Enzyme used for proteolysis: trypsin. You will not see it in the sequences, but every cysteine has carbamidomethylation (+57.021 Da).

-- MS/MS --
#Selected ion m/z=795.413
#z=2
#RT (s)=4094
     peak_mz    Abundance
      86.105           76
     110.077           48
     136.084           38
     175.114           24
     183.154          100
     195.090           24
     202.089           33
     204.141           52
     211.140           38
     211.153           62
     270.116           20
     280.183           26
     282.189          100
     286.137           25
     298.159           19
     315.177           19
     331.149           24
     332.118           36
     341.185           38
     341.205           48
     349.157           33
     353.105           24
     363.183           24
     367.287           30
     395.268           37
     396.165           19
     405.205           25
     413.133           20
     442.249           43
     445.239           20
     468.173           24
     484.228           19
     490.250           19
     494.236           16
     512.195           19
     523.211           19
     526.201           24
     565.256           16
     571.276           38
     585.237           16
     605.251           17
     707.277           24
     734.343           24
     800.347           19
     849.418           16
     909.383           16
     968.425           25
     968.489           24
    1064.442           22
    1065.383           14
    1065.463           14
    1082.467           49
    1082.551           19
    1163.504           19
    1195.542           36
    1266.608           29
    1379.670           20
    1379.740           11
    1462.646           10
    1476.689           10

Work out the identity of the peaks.
  204.141 y_2
  341.185 y_3
  442.249 y_4
  571.276 y_5
  734.343 y_6
  968.425 y_8
  1082.467 y_9
  1195.542 y_10
  1266.608 y_11
  1379.670 y_12
  1476.689 y_13
  211.140 b_2
  395.268 b_4
  1064.442 y_9-H2O
  1065.463 y_9-NH3
  183.154 a_2

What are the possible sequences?
IPLAINSFYETHGK
P(correct): 0.99

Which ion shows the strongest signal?
The ion a_2 gives the peak at m/z 183.154; it corresponds to the first 2 residues (IP), charge 1+, minus CO.